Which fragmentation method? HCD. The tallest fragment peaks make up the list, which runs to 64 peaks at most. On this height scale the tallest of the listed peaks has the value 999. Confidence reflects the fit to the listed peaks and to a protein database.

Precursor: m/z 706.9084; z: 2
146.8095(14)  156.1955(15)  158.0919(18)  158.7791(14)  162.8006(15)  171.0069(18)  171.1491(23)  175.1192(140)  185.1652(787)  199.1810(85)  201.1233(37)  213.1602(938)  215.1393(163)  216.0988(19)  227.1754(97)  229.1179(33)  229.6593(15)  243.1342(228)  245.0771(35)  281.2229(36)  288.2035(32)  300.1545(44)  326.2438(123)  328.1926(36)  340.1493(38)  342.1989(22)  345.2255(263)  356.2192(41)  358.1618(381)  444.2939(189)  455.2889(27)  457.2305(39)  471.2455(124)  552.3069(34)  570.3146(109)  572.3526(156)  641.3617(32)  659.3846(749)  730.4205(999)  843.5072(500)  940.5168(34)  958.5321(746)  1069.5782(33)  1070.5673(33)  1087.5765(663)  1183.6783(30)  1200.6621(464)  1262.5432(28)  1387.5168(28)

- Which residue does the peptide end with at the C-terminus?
  Arginine [R].

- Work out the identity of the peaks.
  175.12 [y1]; 288.20 [y2]; 345.23 [y3]; 444.29 [y4]; 572.35 [y5]; 659.38 [y6]; 730.42 [y7]; 843.51 [y8]; 958.53 [y9]; 1087.58 [y10]; 1200.66 [y11]; 213.16 [b2]; 326.24 [b3]; 455.29 [b4]; 570.31 [b5]; 158.09 [y1-NH3]; 940.52 [y9-H2O]; 552.31 [b5-H2O]; 185.17 [a2]; 199.18 [internal LL-CO]; 201.12 [internal DL-CO]; 215.14 [internal LE-CO]; 216.10 [internal SQ]; 227.18 [internal LL]; 229.12 [internal DL]; 243.13 [internal LE]; 245.08 [internal ED]; 300.15 [internal DLA]; 340.15 [internal LED-H2O]; 356.22 [internal LLE]; 358.16 [internal LED]; 471.25 [internal LLED]

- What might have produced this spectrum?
  VLLEDLASQVGLR - 0.99

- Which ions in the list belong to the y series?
  y1, y2, y3, y4, y5, y6, y7, y8, y9, y10 and y11.

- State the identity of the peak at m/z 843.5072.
  The ion y8 accounts for m/z 843.5072: the last 8 residues (LASQVGLR), charge 1+.

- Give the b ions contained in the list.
  b2, b3, b4 and b5.